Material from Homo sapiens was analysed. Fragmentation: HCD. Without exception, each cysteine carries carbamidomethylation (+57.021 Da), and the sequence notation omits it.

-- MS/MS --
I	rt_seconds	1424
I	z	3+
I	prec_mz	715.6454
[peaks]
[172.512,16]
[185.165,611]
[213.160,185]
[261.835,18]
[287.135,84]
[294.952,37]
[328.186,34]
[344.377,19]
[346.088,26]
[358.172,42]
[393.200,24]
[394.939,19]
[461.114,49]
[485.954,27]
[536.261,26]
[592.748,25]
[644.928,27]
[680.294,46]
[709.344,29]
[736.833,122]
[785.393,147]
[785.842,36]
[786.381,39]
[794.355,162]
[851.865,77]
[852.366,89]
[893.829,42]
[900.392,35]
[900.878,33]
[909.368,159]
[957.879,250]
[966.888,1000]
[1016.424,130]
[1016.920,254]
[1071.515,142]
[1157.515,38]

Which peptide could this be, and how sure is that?
LVDDDDISDQEDHRSEEK (very strong)

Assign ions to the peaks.
  185.17 a2
  213.16 b2
  328.19 b3
  346.09 int DDD
  393.20 y6^2+
  461.11 int DDDD
  644.93 y16^3+
  680.29 y11^2+
  736.83 y12^2+
  785.39 y6
  785.84 y13-NH3^2+
  794.36 y13^2+
  851.87 y14^2+
  852.37 y14^2+ isotope
  900.88 y15-NH3^2+
  909.37 y15^2+
  957.88 y16-H2O^2+
  966.89 y16^2+
  1016.42 y17^2+
  1016.92 y17^2+ isotope
  1157.52 y9